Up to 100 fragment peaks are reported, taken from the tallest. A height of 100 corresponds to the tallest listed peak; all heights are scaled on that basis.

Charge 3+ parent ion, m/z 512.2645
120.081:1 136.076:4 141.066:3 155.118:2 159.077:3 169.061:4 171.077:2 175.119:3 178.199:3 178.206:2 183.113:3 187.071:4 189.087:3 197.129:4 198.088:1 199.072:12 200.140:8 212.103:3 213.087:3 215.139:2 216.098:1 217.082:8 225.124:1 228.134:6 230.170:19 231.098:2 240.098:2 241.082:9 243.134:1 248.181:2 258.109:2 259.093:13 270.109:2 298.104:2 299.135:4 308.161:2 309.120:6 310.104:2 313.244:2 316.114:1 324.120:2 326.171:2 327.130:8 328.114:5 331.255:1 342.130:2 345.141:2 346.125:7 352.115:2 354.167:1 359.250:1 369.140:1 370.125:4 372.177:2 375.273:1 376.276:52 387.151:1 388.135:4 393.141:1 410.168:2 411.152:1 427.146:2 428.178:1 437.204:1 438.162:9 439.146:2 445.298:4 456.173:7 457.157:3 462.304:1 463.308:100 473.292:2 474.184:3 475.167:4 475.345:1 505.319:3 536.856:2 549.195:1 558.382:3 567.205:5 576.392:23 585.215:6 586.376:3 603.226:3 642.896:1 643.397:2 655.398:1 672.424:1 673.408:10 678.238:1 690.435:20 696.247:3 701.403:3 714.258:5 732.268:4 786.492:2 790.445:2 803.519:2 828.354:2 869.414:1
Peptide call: EGASEEEINLSK[+229.1629] - almost certain, 99%
Chemical formula: C61[13C]4H108N15[15N]O26
Precursor mass error: -0.6 ppm
Intensity explained: 75%
Observed mass: 1533.772 Da
Order taken from the database: E1-G2
Explained peaks:
- 159.077: a2
- 169.061: b2-H2O
- 187.071: b2
- 189.087: int. SE-CO
- 198.088: int. GAS-H2O
- 199.072: int. SE-H2O
- 200.140: int. IN-CO
- 215.139: int. EI-CO
- 216.098: int. GAS
- 217.082: int. SE
- 225.124: int. EI-H2O
- 228.134: int. IN
- 230.170: tag ion
- 231.098: int. EE-CO
- 240.098: b3-H2O
- 241.082: int. EE-H2O
- 243.134: int. EI
- 258.109: b3
- 259.093: int. EE
- 327.130: b4-H2O
- 328.114: int. SEE-H2O
- 345.141: b4
- 346.125: int. SEE
- 354.167: int. EEI-H2O
- 359.250: y1-NH3
- 370.125: int. EEE-H2O
- 372.177: int. EEI
- 376.276: y1
- 388.135: int. EEE
- 445.298: y2-H2O
- 456.173: b5-H2O
- 463.308: y2
- 474.184: b5
- 475.167: int. SEEE
- 558.382: y3-H2O
- 576.392: y3
- 585.215: b6-H2O
- 603.226: b6
- 672.424: y4-H2O
- 673.408: y4-NH3
- 690.435: y4
- 714.258: b7-H2O
- 732.268: b7
- 786.492: y5-NH3
- 803.519: y5

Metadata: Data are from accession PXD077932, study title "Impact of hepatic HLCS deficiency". The biological material was derived from Mus musculus. The sample: run type: fraction series; material: liver; genotype: Hlcs floxed; time: 24 h fasted; tmt mix: eGFP-injected control and iCre-injected Hlcs liver knockout; fraction: 1. Proteolytic enzyme: trypsin. Recorded with HCD fragmentation (instrument: Orbitrap Fusion Lumos).